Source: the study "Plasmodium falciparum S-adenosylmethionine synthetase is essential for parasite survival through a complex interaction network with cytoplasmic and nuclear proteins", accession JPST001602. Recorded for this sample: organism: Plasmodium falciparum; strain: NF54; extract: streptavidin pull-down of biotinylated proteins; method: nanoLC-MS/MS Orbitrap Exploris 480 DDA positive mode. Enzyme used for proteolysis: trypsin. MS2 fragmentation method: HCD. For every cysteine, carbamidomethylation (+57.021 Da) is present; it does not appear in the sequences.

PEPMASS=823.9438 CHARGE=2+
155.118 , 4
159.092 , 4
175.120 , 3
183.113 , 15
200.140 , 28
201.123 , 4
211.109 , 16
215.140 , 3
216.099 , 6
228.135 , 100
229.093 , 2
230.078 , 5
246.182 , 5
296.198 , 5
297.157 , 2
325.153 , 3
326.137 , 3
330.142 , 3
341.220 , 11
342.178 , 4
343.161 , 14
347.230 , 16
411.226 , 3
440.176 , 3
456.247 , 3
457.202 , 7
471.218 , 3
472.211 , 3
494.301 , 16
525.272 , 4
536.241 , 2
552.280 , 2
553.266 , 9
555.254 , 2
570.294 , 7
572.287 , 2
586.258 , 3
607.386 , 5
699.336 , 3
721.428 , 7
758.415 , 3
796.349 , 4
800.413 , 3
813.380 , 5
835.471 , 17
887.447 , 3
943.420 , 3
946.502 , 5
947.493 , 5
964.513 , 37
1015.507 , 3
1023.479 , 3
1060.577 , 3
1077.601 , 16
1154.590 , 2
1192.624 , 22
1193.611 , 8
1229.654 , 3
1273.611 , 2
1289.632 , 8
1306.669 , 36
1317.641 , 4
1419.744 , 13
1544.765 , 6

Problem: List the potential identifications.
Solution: ININDIENNLFTVK
Assignment confidence: 0.99

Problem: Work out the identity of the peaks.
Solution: 246.182 y2 | 347.230 y3 | 494.301 y4 | 607.386 y5 | 721.428 y6 | 835.471 y7 | 964.513 y8 | 1077.601 y9 | 1192.624 y10 | 1306.669 y11 | 1419.744 y12 | 228.135 b2 | 341.220 b3 | 570.294 b5 | 946.502 y8-18 | 947.493 y8-17 | 1060.577 y9-17 | 1289.632 y11-17 | 211.109 b2-17 | 552.280 b5-18 | 553.266 b5-17 | 1023.479 b9-17 | 200.140 a2 | 183.113 internal TV-18 | 201.123 internal TV | 229.093 internal NN | 230.078 internal ND | 342.178 internal NIN | 343.161 internal IND | 456.247 internal INDI | 457.202 internal NIND | 471.218 internal IENN